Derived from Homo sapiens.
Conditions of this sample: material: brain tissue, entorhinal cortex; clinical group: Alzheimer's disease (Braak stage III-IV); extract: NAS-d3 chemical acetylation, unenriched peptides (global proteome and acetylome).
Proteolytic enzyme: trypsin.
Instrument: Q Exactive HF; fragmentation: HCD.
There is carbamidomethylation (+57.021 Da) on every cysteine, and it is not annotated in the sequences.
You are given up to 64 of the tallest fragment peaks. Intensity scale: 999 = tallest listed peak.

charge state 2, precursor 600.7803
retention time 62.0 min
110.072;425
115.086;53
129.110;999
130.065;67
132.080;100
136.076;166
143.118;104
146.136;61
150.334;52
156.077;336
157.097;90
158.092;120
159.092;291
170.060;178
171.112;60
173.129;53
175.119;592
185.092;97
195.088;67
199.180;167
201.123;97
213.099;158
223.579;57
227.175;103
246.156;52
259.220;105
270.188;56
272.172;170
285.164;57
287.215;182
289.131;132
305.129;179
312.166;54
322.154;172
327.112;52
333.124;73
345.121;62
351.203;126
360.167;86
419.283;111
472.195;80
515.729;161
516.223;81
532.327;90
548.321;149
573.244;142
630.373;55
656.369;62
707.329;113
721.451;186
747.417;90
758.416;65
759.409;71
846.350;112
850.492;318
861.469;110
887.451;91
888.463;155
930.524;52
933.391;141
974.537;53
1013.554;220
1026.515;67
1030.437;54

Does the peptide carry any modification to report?
Nope.

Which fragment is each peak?
156.08,y1+ +H
213.10,y2+ +G
312.17,y3+ +V
472.20,y4+ +C
573.24,y5+ +T
846.35,y7+ +CL
933.39,y8+ +S
1030.44,y9+ +P
515.73,y9++
171.11,b2+ +VA
195.09,y2-H2O+
143.12,a2+
327.11,internal PSC-H2O
345.12,internal PSC
110.07,H immonium

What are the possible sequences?
VAPSCLTCVGH
Assignment confidence: confident, 99%